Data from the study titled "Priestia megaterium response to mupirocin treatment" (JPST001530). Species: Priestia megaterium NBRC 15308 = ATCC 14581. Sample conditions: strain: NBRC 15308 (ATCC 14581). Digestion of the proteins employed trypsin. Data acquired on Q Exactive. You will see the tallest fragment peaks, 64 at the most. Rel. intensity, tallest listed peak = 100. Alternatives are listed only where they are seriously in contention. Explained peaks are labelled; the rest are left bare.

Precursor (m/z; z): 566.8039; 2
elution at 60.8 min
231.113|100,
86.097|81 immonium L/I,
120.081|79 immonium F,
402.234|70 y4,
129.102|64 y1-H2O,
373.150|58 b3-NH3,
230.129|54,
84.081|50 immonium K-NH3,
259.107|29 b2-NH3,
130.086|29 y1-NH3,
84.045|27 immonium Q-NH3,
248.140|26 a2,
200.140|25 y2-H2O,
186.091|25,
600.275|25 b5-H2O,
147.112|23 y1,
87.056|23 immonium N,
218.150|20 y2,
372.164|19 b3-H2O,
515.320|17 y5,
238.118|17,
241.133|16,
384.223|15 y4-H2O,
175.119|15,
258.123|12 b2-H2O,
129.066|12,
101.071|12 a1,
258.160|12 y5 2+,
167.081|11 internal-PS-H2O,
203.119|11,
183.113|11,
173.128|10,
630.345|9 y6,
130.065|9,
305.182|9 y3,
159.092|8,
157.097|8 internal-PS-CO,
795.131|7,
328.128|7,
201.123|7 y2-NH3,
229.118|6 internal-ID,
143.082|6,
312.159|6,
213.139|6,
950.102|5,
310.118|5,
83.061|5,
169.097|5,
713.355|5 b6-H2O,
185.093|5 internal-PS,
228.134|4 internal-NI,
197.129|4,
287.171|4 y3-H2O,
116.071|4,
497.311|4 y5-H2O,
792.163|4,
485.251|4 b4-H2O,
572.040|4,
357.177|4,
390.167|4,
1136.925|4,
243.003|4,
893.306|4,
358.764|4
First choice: QFNIDLPSAK
Certainty: almost certain, 99%
Alternative assignments: nothing close
Formula: C51H81N13O16 | Calculated monoisotopic mass: 1131.5924 Da | Precursor mass error: +0.7 ppm | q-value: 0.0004 | From protein: Homoserine kinase (thrB, A0A0B6AH33) | Taxon: Priestia megaterium | Neutral mass: 1131.593 Da | Order taken from the database: Q1-I4